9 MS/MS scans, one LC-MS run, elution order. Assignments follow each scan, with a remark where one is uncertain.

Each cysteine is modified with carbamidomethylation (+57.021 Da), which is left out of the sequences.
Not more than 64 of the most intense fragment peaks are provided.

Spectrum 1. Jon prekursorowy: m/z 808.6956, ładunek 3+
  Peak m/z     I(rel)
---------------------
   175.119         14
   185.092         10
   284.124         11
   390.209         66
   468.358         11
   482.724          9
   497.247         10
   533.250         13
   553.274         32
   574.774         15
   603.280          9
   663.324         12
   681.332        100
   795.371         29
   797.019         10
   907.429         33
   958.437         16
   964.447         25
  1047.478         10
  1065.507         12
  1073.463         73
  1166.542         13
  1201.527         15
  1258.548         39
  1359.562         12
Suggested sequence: RPGGEPSPEGTTGQS[Formyl]YNQYSQR
How sure: 90%
PTMs: formylation on S15 | Bond coverage: 13 of 21
Peak annotations: {"681.332": "b7", "1073.463": "y8", "390.209": "y3", "1258.548": "y10", "907.429": "b9", "553.274": "y4", "795.371": "y6", "964.447": "b10", "958.437": "y7", "1201.527": "y9", "574.774": "b12-H2O^2", "175.119": "y1", "1166.542": "b12", "533.250": "b11^2", "663.324": "b7-H2O", "1065.507": "b11", "284.124": "internal GEP", "497.247": "b5", "185.092": "internal PS", "1047.478": "b11-H2O", "482.724": "b10^2", "603.280": "b13-H2O^2"}

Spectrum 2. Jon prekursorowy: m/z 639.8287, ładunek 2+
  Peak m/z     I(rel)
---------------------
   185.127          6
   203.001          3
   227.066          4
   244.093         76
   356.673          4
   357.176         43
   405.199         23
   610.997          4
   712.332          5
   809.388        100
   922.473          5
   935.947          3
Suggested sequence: DQLLPPS[Formyl]PNNR
How sure: 35%
Peak annotations: {"809.388": "y7", "244.093": "b2", "357.176": "b3", "405.199": "y7^2", "712.332": "y6", "922.473": "y8", "356.673": "y6^2", "227.066": "b2-NH3"}

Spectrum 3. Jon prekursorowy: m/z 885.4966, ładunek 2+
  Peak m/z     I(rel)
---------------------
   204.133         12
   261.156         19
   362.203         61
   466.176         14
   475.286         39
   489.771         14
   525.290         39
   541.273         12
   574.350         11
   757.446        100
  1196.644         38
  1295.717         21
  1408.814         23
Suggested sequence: [Formyl]-LDQRVPQIAFVITGGK
How sure: 85%
PTMs: formylation on the N-terminus | Bond coverage: 9 of 15
Peak annotations: {"757.446": "y14^2", "362.203": "y4", "525.290": "b9^2", "475.286": "y5", "1196.644": "b10", "1295.717": "b11", "261.156": "y3", "489.771": "b8^2", "541.273": "b4", "204.133": "y2", "574.350": "y6"}

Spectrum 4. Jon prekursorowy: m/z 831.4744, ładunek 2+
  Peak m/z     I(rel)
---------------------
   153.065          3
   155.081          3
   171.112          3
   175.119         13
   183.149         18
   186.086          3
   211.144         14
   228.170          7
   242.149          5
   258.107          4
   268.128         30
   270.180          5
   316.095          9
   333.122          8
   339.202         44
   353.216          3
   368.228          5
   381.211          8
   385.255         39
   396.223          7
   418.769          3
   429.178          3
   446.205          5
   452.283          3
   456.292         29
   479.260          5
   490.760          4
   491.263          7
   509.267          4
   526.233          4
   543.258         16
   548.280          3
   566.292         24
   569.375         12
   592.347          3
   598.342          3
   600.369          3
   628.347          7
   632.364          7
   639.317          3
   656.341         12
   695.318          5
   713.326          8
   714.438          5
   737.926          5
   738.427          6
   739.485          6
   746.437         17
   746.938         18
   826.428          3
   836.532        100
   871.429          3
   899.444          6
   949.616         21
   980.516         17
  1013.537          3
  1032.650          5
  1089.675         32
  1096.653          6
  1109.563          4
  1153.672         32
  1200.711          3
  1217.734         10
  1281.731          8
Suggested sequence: [Formyl]-AAPLQGM[Oxidation]LPGLLAPLR
How sure: 85%
PTMs: formylation on the N-terminus and oxidation on M7 | Bond coverage: 12 of 15
Peak annotations: {"836.532": "y8", "339.202": "internal PLQ", "385.255": "y3", "1089.675": "y11-CH4SO", "1153.672": "y11", "268.128": "b3", "456.292": "y4", "566.292": "b6", "949.616": "y9", "746.938": "y14^2 13C", "183.149": "internal PL-CO", "746.437": "y14^2", "543.258": "internal PLQGM[Oxidation]", "211.144": "internal PL", "175.119": "y1", "569.375": "y5", "656.341": "internal PLQGM[Oxidation]L", "1217.734": "y12-CH4SO", "381.211": "b4", "333.122": "internal QGM[Oxidation]", "1281.731": "y12", "713.326": "b7", "396.223": "internal PLQG", "491.263": "b5-H2O", "1096.653": "y10", "739.485": "y7", "738.427": "y14-NH3^2 13C", "368.228": "y3-NH3", "737.926": "y14-NH3^2", "242.149": "internal LQ", "695.318": "b7-H2O", "714.438": "y14-CH4SO^2", "446.205": "internal LQGM[Oxidation]", "1032.650": "y10-CH4SO", "509.267": "b5", "452.283": "internal PGLLA", "155.081": "internal PG", "353.216": "a4", "186.086": "internal QG", "171.112": "internal GL", "418.769": "y8^2", "153.065": "b2-H2O", "548.280": "b6-H2O"}

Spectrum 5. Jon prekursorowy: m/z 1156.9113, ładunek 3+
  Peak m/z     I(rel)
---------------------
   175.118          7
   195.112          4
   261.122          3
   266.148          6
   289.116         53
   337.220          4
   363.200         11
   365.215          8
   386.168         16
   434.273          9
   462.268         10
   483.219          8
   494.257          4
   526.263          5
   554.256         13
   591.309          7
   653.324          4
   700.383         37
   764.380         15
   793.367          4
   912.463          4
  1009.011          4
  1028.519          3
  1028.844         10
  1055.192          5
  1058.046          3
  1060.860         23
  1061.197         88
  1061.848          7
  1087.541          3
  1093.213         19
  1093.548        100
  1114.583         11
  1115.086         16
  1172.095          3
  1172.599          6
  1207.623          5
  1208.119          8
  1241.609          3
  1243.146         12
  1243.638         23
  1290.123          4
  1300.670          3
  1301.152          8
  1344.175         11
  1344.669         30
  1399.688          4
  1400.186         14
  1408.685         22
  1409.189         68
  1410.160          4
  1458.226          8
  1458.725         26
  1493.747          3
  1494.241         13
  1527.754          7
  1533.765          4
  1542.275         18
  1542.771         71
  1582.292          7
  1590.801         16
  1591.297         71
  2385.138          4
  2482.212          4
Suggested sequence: [Formyl]-YPPPAVESDAADIVFLIDSSEGVRPDGFAHIR
How sure: 85%
PTMs: formylation on the N-terminus | Bond coverage: 16 of 31
Peak annotations: {"1409.189": "y26^2 13C", "289.116": "b2", "700.383": "y6", "1344.669": "y25^2 13C", "1458.725": "y27^2 13C", "1060.860": "y30^3", "1243.638": "y23^2 13C", "1408.685": "y26^2", "1093.213": "y31^3", "1542.275": "y29^2", "386.168": "b3", "1115.086": "y20^2 13C", "1590.801": "y30^2", "764.380": "y14^2", "1400.186": "y26-NH3^2", "554.256": "b5", "1243.146": "y23^2", "363.200": "internal PPPA", "1344.175": "y25^2", "1114.583": "y20^2", "462.268": "internal PPPAV", "1458.226": "y27^2", "483.219": "b4", "365.215": "internal PPAV", "1208.119": "y22^2 13C", "1582.292": "y30-NH3^2", "591.309": "internal PPPAVE", "1527.754": "y14", "175.118": "y1", "266.148": "internal PPA", "1172.599": "y21^2 13C", "526.263": "a5", "1207.623": "y22^2", "1533.765": "y29-NH3^2", "1399.688": "y26-H2O^2", "494.257": "internal PPAVE", "653.324": "b6", "912.463": "y8", "1172.095": "y21^2", "1493.747": "y28^2", "1058.046": "y19^2", "261.122": "a2"}

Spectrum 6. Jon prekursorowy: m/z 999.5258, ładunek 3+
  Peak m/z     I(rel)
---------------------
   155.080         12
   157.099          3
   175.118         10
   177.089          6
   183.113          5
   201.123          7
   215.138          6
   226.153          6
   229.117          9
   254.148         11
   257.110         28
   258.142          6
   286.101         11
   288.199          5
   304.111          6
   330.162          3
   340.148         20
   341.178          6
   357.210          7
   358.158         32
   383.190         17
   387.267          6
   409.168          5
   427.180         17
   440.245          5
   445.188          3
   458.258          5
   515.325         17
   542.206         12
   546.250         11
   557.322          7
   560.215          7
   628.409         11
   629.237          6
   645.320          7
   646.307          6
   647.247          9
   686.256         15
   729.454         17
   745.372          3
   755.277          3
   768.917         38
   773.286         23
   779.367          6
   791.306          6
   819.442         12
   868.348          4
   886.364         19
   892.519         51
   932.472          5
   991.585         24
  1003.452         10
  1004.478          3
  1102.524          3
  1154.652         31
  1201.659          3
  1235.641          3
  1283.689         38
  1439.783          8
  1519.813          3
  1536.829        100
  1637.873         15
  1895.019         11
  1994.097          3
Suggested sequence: [Formyl]-EVTSDSGSIVVSGLTPGVEYVYTIQVLR
How sure: 85%
PTMs: formylation on the N-terminus | Bond coverage: 21 of 27
Peak annotations: {"1536.829": "y13", "892.519": "y7", "768.917": "y13^2", "1283.689": "y10", "358.158": "b3", "1154.652": "y9", "257.110": "b2", "991.585": "y8", "773.286": "b8-H2O", "340.148": "b3-H2O", "886.364": "b9-H2O", "427.180": "b4-H2O", "729.454": "y6", "383.190": "internal PGVE", "515.325": "y4", "686.256": "b7-H2O", "1637.873": "y14", "155.080": "internal PG", "819.442": "y14^2", "542.206": "b5-H2O", "628.409": "y5", "546.250": "internal PGVEY", "1895.019": "y17", "254.148": "internal PGV", "286.101": "internal TSD-H2O", "1003.452": "b10", "175.118": "y1", "647.247": "b6", "229.117": "a2", "1439.783": "y12", "645.320": "internal PGVEYV", "560.215": "b5", "357.210": "internal GSIV", "201.123": "internal VT", "387.267": "y3", "791.306": "b8", "629.237": "b6-H2O", "215.138": "internal LT", "258.142": "internal GSI", "304.111": "internal TSD", "288.199": "y2", "183.113": "internal VT-H2O", "330.162": "a3", "1994.097": "y18", "1519.813": "y13-NH3", "445.188": "b4", "1102.524": "b11"}

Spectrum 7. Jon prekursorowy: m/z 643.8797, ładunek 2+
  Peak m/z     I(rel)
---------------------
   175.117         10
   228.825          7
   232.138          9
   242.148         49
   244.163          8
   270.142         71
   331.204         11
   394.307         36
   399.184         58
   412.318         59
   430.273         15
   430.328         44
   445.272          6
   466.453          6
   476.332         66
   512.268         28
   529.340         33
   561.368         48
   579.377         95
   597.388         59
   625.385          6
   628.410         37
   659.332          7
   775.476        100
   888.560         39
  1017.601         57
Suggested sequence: [Formyl]-AGIEIFVVVVGR
How sure: 85%
PTMs: formylation on the N-terminus | Bond coverage: 9 of 11
Peak annotations: {"775.476": "y7", "270.142": "b3", "399.184": "b4", "1017.601": "y9", "242.148": "a3", "888.560": "y8", "628.410": "y6", "529.340": "y5", "512.268": "b5", "430.273": "y4", "331.204": "y3", "175.117": "y1", "232.138": "y2", "659.332": "b6"}

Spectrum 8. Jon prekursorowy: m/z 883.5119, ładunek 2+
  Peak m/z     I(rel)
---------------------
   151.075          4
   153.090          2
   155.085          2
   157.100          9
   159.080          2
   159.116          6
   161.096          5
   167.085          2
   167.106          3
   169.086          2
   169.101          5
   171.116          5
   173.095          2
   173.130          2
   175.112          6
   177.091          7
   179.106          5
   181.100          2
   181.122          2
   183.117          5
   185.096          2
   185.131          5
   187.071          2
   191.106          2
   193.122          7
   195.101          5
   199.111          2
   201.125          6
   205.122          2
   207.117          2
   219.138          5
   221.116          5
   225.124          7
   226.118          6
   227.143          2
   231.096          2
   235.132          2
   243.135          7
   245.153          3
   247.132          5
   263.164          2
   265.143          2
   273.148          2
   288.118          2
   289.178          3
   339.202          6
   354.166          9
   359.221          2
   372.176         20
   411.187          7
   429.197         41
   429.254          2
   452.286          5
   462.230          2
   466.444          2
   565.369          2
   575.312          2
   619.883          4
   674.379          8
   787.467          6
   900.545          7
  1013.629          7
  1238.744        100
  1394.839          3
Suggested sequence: [Formyl]-ITEGVPQLLIVLTADR
How sure: 90%
PTMs: formylation on the N-terminus | Bond coverage: 10 of 15
Peak annotations: {"1238.744": "y11", "429.197": "b4", "372.176": "b3", "354.166": "b3-H2O", "674.379": "y6", "900.545": "y8", "1013.629": "y9", "243.135": "b2", "225.124": "b2-H2O", "411.187": "b4-H2O", "226.118": "internal PQ", "787.467": "y7", "339.202": "internal PQL", "452.286": "internal PQLL", "619.883": "y11^2", "1394.839": "y13", "575.312": "y5", "231.096": "internal TE", "462.230": "y4", "187.071": "internal EG", "565.369": "internal PQLLI", "288.118": "internal TEG"}

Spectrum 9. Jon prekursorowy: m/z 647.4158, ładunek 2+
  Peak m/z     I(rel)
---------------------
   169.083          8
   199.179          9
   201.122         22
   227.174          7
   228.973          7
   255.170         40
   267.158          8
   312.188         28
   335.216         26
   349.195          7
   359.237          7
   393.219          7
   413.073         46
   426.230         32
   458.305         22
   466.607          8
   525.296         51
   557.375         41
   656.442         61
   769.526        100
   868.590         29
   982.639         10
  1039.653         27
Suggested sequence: [Formyl]-LLGNVLVVVLAR
How sure: 90%
PTMs: formylation on the N-terminus | Bond coverage: 8 of 11
Peak annotations: {"769.526": "y7", "656.442": "y6", "525.296": "b5", "557.375": "y5", "255.170": "b2", "426.230": "b4", "868.590": "y8", "312.188": "b3", "1039.653": "y10", "458.305": "y4", "982.639": "y9", "227.174": "a2", "359.237": "y3"}

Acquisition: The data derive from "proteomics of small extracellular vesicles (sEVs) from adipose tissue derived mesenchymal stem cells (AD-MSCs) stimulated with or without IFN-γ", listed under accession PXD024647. Species of origin: Homo sapiens. The sample: strain: adipose tissue-derived mesenchymal stem cells (passage 4); material: small extracellular vesicles from culture supernatant; treatment: interferon gamma pre-conditioning; medium: serum-free advanced DMEM with GlutaMAX; time: 48 h conditioning; extract: ultracentrifugation-enriched small extracellular vesicles, tryptic digest. Digestion of the proteins employed trypsin. Acquisition was done on Q Exactive HF.